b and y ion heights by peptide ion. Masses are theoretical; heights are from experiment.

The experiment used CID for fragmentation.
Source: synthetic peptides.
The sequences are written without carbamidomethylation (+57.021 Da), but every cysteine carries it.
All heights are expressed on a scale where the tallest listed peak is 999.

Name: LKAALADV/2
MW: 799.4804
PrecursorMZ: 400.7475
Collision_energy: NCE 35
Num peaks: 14
118.086 122 y1
233.113 530 y2
242.186 387 b2
304.150 306 y3
313.223 61 b3
342.208 918 b7^2
384.261 265 b4
417.234 245 y4
488.271 20 y5
497.345 489 b5
559.309 530 y6
568.382 632 b6
683.409 999 b7
687.404 122 y7

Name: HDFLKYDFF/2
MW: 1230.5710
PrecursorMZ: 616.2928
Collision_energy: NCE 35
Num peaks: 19
253.093 290 b2
313.155 330 y2
400.162 90 b3
402.706 20 b6^2
416.716 20 y6^2
428.182 50 y3
460.219 200 b7^2
490.250 40 y7^2
513.246 400 b4
533.753 999 b8^2
591.245 20 y4
641.341 140 b5
719.340 180 y5
804.404 70 b6
832.424 160 y6
919.431 380 b7
979.492 360 y7
1066.499 130 b8
1094.519 230 y8

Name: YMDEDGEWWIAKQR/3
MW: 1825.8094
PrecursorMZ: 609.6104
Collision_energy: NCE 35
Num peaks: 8
295.111 40 b2
410.138 10 b3
494.280 10 y7^2
587.312 60 y9^2
644.825 50 y10^2
709.347 70 y11^2
766.860 999 y12^2
832.380 140 y13^2